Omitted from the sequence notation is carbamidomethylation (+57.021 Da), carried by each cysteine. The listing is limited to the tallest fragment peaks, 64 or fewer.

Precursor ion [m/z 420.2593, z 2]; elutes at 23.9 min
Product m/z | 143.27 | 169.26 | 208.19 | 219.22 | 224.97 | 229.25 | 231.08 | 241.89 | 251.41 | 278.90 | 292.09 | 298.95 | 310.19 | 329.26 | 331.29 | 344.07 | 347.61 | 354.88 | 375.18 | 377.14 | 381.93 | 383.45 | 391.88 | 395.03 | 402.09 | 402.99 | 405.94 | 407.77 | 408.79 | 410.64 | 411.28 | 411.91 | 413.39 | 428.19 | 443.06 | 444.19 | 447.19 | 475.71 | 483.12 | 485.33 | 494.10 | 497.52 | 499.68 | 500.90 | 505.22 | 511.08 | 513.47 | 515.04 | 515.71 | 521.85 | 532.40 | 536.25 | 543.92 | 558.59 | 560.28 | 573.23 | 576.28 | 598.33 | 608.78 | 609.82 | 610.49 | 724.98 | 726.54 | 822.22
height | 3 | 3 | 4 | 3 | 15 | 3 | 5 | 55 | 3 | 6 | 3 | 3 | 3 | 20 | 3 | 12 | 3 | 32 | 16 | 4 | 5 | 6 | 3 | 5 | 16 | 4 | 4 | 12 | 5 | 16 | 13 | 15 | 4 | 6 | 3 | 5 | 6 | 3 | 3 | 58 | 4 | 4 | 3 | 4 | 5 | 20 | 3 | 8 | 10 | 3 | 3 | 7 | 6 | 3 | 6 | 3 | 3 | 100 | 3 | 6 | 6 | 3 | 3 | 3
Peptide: LQIGVPGR
Confidence in the match: 0.99
Modified residues: none
Formula: C37H66N12O10
Calculated mass: 838.5025 Da
Error: +1.9 ppm
Explained intensity: 54%
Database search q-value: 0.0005
Taxon: Trichococcus patagoniensis
Peaks accounted for: 224.97 b(2)-NH3, 241.89 b(2), 329.26 y(3), 354.88 b(3), 395.03 b(4)-NH3, 411.28 precursor-H2O 2+, 428.19 y(4), 485.33 y(5), 494.10 b(5)-NH3, 511.08 b(5), 598.33 y(6)

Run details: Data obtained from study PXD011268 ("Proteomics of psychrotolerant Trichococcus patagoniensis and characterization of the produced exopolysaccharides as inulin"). This one is from Trichococcus patagoniensis. The sample: strain: DSM 18806T; material: cells; treatment: growth at 30 °C; extract: French press lysate, in-gel tryptic digest; fraction: gel slice a. The protein sample was treated with trypsin for digestion. Note that the data were acquired on LTQ Orbitrap with CID fragmentation. Fragment tolerance: 0.5 m/z.